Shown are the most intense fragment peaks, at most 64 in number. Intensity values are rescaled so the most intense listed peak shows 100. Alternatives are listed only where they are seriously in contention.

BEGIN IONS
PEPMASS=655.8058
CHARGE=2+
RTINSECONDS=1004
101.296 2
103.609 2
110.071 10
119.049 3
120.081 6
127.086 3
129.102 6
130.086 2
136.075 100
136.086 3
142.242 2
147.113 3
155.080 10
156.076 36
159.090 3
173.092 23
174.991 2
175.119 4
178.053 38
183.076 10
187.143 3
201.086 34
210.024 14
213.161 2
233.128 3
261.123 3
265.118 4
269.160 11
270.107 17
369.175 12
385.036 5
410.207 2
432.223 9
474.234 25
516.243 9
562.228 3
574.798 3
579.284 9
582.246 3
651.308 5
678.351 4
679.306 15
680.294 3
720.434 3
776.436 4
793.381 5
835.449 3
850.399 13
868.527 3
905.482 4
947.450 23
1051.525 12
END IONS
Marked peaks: y1 (156.076); y2 (269.160); y3 (432.223); y4 (579.284); y5 (678.351); y6 (793.381); y7 (850.399); y8 (947.450); y8++ (474.234); b2 (201.086); b2-H2O (183.076); a2 (173.092); PG-CO internal (127.086); PG internal (155.080); YP-CO internal (233.128); YP internal (261.123); PGD internal (270.107); PGDV internal (369.175); VFY internal (410.207); PGDVF internal (516.243); PGDVFY internal (679.306); immonium H (110.071); immonium F (120.081); immonium Y (136.075)
Possible peptides: {"EAYPGDVFYIH": "99%"}
Theoretical neutral mass: 1309.5979 Da | Error: -0.7 ppm | Explained intensity: 73% | Bond coverage: 9 of 10 | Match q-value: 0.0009 | Observed mass: 1309.597 Da

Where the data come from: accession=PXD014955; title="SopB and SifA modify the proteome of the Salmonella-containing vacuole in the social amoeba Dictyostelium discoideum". The study's record names Dictyostelium discoideum and Salmonella enterica subsp. enterica serovar Typhimurium str. 14028S. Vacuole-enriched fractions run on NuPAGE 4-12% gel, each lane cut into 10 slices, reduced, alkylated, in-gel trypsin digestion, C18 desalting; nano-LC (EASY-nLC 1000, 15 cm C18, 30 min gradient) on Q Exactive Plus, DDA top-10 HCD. Recorded for this sample: fraction: gel slice 1. The peptides come from proteins digested with trypsin. For these spectra the fragmentation method was HCD.